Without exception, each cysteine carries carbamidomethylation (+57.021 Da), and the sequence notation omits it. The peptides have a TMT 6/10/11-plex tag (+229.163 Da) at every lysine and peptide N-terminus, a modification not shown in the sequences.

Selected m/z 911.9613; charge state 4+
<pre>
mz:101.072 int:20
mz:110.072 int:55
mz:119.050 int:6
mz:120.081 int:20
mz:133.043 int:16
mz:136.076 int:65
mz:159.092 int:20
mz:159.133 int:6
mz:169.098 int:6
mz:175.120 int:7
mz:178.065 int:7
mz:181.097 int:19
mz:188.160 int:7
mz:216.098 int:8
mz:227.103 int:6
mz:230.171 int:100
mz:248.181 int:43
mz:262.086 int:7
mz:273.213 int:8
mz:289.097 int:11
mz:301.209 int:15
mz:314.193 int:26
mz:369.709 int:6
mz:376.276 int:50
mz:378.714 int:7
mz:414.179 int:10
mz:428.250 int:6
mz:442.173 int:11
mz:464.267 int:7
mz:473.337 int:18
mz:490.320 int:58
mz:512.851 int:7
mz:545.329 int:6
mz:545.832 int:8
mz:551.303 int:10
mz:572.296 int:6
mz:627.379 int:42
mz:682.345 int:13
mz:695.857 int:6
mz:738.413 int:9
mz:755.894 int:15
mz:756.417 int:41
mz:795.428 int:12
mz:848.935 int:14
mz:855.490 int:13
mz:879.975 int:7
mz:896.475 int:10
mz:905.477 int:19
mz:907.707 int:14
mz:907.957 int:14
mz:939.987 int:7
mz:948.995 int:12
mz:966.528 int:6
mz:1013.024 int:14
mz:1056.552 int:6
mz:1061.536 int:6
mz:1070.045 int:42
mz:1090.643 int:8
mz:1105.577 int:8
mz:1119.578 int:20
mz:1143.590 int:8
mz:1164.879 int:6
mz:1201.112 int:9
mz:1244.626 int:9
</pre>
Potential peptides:
1) AYSMLTITERDWLSQNVYTCQVEHNK | 0.99
Formula: C154[13C]8H252N40[15N]2O49S2 | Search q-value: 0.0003
Fragment annotation:
  101.072 Q immonium
  110.072 H immonium
  133.043 C(cam) immonium
  136.076 Y immonium
  159.092 W immonium
  216.098 internal-SQ
  230.171 cleaved tag
  262.086 internal-TC
  273.213 a1
  289.097 internal-CQ
  301.209 b1
  314.193 y3++
  369.709 y4-H2O++
  376.276 y1
  378.714 y4++
  428.250 y5++
  464.267 b2
  490.320 y2
  551.303 b3
  572.296 y7++
  627.379 y3
  682.345 b4
  738.413 y4-H2O
  755.894 b11++
  756.417 y4
  795.428 b5
  848.935 b12++
  855.490 y5
  896.475 b6
  905.477 b13++
  907.707 prec-NH3++++
  907.957 prec-NH3++++ M+1
  939.987 b14-H2O++
  948.995 b14++
  966.528 y6-NH3
  1013.024 b15++
  1061.536 b16-NH3++
  1070.045 b16++
  1119.578 b17++
  1143.590 y7
  1201.112 b18++
  1244.626 y8

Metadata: Sample: Bos taurus. Conditions of this sample: material: serum. Proteolysis: trypsin. Acquisition was done on Q Exactive.